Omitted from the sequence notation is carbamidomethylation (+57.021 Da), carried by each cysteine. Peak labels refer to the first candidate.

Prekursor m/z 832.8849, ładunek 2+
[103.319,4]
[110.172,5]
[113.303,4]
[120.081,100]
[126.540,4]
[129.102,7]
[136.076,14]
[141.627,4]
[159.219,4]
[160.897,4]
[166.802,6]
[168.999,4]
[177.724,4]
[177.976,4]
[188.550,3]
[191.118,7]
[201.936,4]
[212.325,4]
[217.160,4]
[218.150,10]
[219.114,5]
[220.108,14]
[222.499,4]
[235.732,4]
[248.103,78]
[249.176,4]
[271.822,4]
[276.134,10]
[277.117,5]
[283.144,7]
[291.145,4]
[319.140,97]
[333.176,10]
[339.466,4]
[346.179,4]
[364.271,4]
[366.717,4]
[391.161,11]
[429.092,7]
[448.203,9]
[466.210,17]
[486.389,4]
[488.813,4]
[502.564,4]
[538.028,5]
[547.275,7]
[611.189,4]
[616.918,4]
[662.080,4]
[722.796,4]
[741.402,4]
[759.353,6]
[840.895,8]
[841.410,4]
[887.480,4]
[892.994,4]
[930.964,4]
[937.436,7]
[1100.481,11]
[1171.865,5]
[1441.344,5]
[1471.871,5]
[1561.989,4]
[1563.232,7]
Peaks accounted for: y2 218.150; y3 333.176; y4 448.203; y5 547.275; y8 937.436; y9 1100.481; b2 248.103; b3 319.140; b4 466.210; y1-H2O 129.102; a2 220.108; a3 291.145; internal-FA-CO 191.118; internal-FA 219.114; internal-FE 277.117; internal-FEN 391.161; imm(F) 120.081; imm(Y) 136.076
Possible sequences:
1. (carb)-GFAFVYFENVDDAK - almost certain, 99%
Theoretical neutral mass: 1663.7518 Da
Precursor mass error: +2.0 ppm
Share of listed intensity explained: 66%
Species: Homo sapiens
Order not shown by the fragments: G1-F2, F7-N9, A13-K14

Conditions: Sample organism: Homo sapiens. The sample: clinical group: histologically normal; time: adult; material: CD4+ T cells; extract: basic reversed-phase peptide fractionation; method: basic reversed-phase fractionation, LTQ Orbitrap Velos; fraction: 20. Enzyme: trypsin. The data were collected using HCD fragmentation.